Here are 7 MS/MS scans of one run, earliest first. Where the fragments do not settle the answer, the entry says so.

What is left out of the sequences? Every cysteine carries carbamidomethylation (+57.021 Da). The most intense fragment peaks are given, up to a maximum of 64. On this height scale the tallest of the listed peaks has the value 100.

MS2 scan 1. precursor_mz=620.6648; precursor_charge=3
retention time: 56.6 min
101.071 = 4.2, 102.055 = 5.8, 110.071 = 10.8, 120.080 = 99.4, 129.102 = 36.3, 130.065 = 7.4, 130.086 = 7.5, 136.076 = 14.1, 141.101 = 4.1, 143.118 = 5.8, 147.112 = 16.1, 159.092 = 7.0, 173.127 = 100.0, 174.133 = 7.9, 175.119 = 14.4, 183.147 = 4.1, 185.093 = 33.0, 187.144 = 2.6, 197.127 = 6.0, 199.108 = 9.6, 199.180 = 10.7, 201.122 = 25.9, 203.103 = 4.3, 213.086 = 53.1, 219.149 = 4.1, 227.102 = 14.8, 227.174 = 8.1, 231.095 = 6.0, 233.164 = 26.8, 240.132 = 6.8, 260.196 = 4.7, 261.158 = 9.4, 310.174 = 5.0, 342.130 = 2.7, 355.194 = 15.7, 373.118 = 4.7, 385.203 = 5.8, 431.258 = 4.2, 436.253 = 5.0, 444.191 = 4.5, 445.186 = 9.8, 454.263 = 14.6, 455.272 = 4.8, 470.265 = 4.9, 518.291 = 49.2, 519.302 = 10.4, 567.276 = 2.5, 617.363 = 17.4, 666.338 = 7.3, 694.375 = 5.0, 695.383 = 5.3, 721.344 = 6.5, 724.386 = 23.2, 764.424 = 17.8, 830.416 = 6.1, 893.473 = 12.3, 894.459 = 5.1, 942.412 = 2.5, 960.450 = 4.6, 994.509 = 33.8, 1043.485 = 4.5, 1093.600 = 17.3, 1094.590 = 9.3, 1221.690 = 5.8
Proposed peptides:
1. SLPDPEKVTEFVSE(+14.02)LR, 0.90
Formula: C83H134N20O28; Mass error: +2.6 ppm
What each peak is: {"a2": 173.127, "imm F": 120.080, "int PD": 213.086, "y4": 518.291, "y8": 994.509, "int PD-CO": 185.093, "b2": 201.122, "y12++": 724.386, "y6": 764.424, "y5": 617.363, "y9": 1093.600, "int PEK": 355.194, "int PE": 227.102, "int PEKV": 454.263, "y1": 175.119, "y7": 893.473, "int PE-CO": 199.108, "int PDPEKV": 666.338, "y14++": 830.416, "int TE": 231.095, "y10": 1221.690, "imm E": 102.055, "int TE-CO": 203.103, "y3": 431.258, "int DPE": 342.130, "int PDPEK": 567.276}

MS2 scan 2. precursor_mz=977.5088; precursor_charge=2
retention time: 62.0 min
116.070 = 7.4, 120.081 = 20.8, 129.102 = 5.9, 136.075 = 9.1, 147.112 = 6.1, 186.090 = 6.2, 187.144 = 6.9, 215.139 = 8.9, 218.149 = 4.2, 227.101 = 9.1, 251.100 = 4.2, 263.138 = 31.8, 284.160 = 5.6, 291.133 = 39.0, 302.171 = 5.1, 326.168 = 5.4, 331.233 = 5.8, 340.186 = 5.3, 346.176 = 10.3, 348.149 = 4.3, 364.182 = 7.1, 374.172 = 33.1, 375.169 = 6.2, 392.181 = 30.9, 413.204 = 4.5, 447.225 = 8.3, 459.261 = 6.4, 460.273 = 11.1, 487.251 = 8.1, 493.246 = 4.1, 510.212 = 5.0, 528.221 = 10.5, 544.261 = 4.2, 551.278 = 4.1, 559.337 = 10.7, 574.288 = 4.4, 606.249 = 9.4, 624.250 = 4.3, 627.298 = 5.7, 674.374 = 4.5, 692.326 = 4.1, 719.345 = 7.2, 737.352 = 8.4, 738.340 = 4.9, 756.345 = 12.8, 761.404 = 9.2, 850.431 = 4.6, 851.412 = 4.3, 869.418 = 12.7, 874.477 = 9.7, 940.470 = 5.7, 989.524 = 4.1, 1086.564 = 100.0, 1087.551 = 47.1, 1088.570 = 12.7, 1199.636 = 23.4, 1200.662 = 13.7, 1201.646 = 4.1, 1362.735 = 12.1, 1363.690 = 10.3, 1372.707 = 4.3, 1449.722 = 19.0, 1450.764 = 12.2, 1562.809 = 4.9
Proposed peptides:
1. FE(+14.02)TLSYLPDLSDVELAK, 0.90
Formula: C90H140N18O30; Mass error: +2.4 ppm
What each peak is: {"y10": 1086.564, "b2": 291.133, "b3-H2O": 374.172, "a2": 263.138, "b3": 392.181, "y11": 1199.636, "imm F": 120.081, "y13": 1449.722, "y12": 1362.735, "y4": 460.273, "y5": 559.337, "y8": 874.477, "y7": 761.404, "imm Y": 136.075, "int TL": 215.139, "b6-H2O": 737.352, "b4-H2O": 487.251, "a3": 364.182, "int TL-CO": 187.144, "y1": 147.112, "y1-H2O": 129.102, "y3": 331.233, "int PDLSDV": 627.298, "int TLS-H2O": 284.160, "int LPD": 326.168, "int TLS": 302.171, "y14": 1562.809, "b7-H2O": 850.431, "int PDLS": 413.204, "y6": 674.374, "b5-H2O": 574.288, "int SY": 251.100, "y2": 218.149, "y9": 989.524}

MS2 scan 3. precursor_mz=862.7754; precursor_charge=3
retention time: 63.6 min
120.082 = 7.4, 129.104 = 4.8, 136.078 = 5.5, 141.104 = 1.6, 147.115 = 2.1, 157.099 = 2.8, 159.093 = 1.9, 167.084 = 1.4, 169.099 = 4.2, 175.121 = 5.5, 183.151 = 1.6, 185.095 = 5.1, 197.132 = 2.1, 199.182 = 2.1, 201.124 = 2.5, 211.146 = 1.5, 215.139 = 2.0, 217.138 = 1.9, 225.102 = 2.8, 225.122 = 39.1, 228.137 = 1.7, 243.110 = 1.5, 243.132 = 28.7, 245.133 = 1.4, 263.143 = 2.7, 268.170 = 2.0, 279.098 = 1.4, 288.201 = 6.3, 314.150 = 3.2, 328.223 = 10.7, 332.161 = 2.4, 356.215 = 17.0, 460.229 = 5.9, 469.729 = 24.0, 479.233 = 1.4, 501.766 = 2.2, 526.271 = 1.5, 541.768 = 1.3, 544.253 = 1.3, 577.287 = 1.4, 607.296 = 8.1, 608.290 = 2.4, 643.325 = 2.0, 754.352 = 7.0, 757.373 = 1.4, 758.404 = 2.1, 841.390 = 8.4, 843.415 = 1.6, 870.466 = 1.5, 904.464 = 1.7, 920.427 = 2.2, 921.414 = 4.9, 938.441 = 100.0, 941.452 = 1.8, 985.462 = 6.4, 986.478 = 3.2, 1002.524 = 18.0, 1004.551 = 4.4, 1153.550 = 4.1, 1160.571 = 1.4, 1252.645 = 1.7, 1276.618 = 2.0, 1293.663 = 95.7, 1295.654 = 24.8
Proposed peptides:
1. SHGYVVNLDPAVMSLPFGANIDIR via the M+1 peak, 0.80
What each peak is: {"y9": 1002.524, "imm F": 120.082, "b9": 985.462, "y2": 288.201, "imm Y": 136.078, "y1": 175.121, "b11": 1153.550, "b2": 225.102, "y9++": 501.766, "y7": 758.404, "b6": 643.325, "b12": 1252.645, "b11++": 577.287, "b7": 757.373, "b10++": 541.768, "b5": 544.253}

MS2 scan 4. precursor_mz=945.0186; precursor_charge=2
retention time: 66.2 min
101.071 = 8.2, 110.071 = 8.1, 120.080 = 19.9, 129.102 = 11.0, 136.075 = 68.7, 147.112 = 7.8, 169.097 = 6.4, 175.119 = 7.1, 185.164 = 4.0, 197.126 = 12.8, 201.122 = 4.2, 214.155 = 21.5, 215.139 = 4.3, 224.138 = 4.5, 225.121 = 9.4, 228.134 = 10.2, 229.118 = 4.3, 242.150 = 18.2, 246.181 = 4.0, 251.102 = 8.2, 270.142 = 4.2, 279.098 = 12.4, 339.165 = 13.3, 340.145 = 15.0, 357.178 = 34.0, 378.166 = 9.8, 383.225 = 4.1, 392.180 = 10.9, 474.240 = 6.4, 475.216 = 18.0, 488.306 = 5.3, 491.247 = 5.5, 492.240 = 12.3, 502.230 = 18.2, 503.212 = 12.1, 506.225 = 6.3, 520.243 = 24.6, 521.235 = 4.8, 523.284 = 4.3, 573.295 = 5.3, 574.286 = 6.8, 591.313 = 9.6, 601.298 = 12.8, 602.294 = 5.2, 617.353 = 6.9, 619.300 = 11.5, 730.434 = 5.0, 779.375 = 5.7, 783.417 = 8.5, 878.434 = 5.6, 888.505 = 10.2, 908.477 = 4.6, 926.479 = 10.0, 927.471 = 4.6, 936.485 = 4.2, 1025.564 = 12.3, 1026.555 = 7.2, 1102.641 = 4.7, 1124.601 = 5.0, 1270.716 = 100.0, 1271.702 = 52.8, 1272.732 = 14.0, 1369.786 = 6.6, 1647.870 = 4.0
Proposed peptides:
1. QLDYVPATISALEE(+14.02)VVK, 0.85
Formula: C86H141N19O28; Mass error: +1.7 ppm
What each peak is: {"y12": 1270.716, "imm Y": 136.075, "b3": 357.178, "b4": 520.243, "a2": 214.155, "b2": 242.150, "b4-H2O": 502.230, "int DYVP": 475.216, "b3-NH3": 340.145, "b3-H2O": 339.165, "int VP": 197.126, "b5-H2O": 601.298, "int DY": 279.098, "b4-NH3": 503.212, "b5": 619.300, "y1-H2O": 129.102, "int LDY": 392.180, "y8": 888.505, "int DYV": 378.166, "a5": 591.313, "b2-NH3": 225.121, "a1": 101.071, "int DY-CO": 251.102, "y1": 147.112, "y5": 617.353, "y13": 1369.786, "int PA": 169.097, "int LDYV": 491.247, "y4": 488.306, "b5-NH3": 602.294, "y6": 730.434, "y10": 1102.641, "b2-H2O": 224.138, "int TI": 215.139, "int LD": 229.118, "int IS": 201.122, "int PAT": 270.142, "y15": 1647.870, "y2": 246.181}

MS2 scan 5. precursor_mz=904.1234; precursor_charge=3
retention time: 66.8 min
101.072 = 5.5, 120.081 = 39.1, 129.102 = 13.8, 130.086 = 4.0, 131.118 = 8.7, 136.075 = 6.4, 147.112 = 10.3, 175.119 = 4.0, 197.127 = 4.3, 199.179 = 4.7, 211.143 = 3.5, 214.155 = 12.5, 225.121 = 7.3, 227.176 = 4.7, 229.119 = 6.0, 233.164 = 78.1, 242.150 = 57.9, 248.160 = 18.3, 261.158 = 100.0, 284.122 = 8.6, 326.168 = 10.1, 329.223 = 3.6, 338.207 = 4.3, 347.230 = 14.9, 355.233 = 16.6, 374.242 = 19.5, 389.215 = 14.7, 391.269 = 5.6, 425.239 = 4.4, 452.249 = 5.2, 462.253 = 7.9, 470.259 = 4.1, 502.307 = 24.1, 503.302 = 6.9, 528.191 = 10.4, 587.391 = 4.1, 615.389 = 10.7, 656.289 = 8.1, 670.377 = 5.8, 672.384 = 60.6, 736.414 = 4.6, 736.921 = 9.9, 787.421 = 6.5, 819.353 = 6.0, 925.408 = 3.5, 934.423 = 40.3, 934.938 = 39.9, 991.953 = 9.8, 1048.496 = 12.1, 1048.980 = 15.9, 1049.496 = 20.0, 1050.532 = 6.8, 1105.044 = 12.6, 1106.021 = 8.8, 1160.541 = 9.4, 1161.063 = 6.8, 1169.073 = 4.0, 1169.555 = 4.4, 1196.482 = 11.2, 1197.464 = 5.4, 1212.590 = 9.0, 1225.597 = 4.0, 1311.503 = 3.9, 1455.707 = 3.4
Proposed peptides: no peptide assigned

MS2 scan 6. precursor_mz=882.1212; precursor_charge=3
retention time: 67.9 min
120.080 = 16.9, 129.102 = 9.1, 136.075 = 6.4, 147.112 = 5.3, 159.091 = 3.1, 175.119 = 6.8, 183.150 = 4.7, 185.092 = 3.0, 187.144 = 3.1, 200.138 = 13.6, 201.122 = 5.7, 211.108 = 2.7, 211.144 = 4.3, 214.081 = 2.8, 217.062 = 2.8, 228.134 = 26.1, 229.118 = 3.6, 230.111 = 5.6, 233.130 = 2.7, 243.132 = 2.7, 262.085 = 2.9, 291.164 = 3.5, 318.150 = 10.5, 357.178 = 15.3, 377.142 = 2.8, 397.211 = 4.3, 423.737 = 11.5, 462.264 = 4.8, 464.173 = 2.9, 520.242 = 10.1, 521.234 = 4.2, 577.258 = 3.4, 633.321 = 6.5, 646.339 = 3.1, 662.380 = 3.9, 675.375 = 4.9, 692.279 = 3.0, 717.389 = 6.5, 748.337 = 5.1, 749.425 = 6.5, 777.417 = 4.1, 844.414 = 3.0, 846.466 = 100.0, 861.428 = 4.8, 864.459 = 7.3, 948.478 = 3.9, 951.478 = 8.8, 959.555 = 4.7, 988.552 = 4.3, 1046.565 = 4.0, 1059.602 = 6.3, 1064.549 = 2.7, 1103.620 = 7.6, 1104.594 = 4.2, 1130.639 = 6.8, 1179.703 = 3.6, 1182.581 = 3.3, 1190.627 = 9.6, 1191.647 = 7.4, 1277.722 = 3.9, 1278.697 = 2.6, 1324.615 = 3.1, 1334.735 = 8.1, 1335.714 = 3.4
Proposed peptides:
1. VKFTMGLFEEPLADLSFANQLGSK via the M+2 peak, 0.90
Formula: C121H188N28O36S
What each peak is: {"imm F": 120.080, "y1-H2O": 129.102, "y9": 951.478, "y8": 864.459, "y7": 717.389, "y1": 147.112, "b2-NH3": 211.144, "b7": 777.417, "y10-H2O": 1046.565, "y3": 291.164, "b10": 1182.581, "y6": 646.339, "y10": 1064.549}

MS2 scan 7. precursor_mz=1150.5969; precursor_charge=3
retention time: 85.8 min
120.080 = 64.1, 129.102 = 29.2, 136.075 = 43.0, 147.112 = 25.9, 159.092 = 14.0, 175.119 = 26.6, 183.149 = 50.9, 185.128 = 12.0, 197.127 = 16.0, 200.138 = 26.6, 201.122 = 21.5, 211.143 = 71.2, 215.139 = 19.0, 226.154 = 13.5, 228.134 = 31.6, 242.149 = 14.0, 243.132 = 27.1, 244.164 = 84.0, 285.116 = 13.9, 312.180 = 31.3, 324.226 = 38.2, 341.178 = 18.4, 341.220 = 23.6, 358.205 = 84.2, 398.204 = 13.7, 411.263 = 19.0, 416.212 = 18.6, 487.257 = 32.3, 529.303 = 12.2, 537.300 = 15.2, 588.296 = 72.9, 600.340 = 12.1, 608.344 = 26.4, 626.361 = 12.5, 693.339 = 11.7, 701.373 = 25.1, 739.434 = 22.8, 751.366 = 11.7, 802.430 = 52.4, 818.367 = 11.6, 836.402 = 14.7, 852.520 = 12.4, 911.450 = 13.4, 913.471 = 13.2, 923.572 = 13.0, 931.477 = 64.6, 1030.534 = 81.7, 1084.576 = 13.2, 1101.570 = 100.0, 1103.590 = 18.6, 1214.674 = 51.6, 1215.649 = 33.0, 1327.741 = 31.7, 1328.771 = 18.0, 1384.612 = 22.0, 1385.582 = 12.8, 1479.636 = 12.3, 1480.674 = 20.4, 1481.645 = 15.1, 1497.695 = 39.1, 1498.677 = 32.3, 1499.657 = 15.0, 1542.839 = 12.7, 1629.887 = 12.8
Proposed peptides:
1. ELLSSYE(+14.02)FNGDDIPIISGSALLAVETLTENPK, 0.85
Formula: C154H245N35O54; Mass error: +5.4 ppm
What each peak is: {"y10": 1101.570, "y3": 358.205, "y2": 244.164, "y9": 1030.534, "y5": 588.296, "int IP": 211.143, "y8": 931.477, "imm F": 120.080, "y7": 802.430, "y11": 1214.674, "int IP-CO": 183.149, "imm Y": 136.075, "b13": 1497.695, "int IPI": 324.226, "y4": 487.257, "y12": 1327.741, "y1-H2O": 129.102, "b2": 243.132, "y1": 147.112, "y6": 701.373, "b12": 1384.612, "int LS": 201.122, "b13-NH3": 1480.674, "a2": 215.139, "y3-NH3": 341.178, "b7": 836.402, "y2-H2O": 226.154, "y8-H2O": 913.471, "y16": 1629.887, "y15": 1542.839, "b13-H2O": 1479.636, "int AL": 185.128, "b6": 693.339}

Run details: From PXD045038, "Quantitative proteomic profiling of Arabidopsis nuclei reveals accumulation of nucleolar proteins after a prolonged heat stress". In terms of species, the sample is from Arabidopsis thaliana. Experimental condition: strain: Col-0; material: seedling nuclei; time: 15-day-old seedlings; medium: MS medium with 1% sucrose; extract: nuclear protein extract. Digestion protease: trypsin. Spectra from Q Exactive Plus.